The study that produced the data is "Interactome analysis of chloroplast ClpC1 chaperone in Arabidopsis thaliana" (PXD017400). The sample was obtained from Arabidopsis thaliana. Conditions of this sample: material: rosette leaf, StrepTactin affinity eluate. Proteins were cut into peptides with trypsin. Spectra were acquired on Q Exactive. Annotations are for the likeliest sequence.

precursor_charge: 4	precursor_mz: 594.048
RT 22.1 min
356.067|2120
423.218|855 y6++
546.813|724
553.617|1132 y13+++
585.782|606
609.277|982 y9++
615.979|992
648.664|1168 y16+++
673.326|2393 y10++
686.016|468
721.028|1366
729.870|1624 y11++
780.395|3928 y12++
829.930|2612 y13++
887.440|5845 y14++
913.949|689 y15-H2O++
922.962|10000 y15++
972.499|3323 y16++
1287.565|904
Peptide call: NVSEVADVTLKQEDEQQERR
Conf.: 0.90
PTMs: none
Formula: C96H161N31O39
Matched intensity: 83%